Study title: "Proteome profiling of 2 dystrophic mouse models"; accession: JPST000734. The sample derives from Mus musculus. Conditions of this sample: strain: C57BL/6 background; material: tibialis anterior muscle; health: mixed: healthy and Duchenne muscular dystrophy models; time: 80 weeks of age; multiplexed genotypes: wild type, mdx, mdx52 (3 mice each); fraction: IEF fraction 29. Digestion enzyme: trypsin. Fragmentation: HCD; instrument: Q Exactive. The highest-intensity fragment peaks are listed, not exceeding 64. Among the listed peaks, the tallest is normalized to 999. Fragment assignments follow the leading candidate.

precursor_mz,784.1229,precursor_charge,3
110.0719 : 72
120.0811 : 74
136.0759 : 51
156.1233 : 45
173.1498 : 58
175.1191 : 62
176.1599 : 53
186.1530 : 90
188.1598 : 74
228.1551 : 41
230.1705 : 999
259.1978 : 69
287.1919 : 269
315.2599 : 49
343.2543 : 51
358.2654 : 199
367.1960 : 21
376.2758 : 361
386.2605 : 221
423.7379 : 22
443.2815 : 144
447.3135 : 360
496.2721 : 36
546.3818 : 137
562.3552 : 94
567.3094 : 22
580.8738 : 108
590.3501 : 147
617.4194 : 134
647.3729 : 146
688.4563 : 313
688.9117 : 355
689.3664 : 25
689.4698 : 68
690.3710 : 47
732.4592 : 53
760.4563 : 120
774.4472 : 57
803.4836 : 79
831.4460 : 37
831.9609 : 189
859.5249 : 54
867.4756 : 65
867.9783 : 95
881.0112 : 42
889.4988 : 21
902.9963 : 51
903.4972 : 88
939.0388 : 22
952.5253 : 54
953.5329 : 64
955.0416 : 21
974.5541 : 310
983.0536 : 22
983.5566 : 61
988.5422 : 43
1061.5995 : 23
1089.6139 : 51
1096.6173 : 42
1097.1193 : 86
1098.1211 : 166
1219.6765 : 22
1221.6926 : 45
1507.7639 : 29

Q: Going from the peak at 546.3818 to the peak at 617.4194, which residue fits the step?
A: Delta = 71.0376; match: alanine (A) (residue mass 71.0371).

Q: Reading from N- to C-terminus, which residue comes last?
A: Lysine (K).

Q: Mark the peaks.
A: 230.1705 whole tag; 376.2758 y1; 447.3135 y2; 688.9117 y9 2+; 688.4563 y5; 974.5541 b8; 287.1919 b1; 386.2605 b2; 358.2654 a2; 831.9609 b12 2+; 590.3501 b4; 647.3729 b5; 443.2815 b3; 546.3818 y3; 617.4194 y4; 760.4563 b6; 580.8738 y7 2+; 867.9783 b13 2+ 13C; 562.3552 a4; 903.4972 b14 2+ 13C; 803.4836 y6; 120.0811 imm F; 259.1978 a1; 867.4756 b13 2+; 774.4472 b11 2+; 859.5249 b7; 952.5253 b15 2+; 732.4592 a6; 902.9963 b14 2+; 881.0112 y13 2+; 689.3664 int(DSEK(tmt)); 983.0536 y15 2+

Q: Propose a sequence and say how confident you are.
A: (tmt)-GVGFGLVDSEK(tmt)DAAVAK(tmt) (confidence 99%)

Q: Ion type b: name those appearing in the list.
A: b1, b2, b3, b4, b5, b6, b7, b8, b11, b12, b13, b14 and b15.

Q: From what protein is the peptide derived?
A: Calsequestrin-1 (Casq1, O09165), residues 103 to 119.

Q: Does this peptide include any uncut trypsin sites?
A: 1: after K11.

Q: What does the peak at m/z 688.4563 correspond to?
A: That's y5 at m/z 688.4563, in other words the last 5 residues (AAVAK), charge 1+.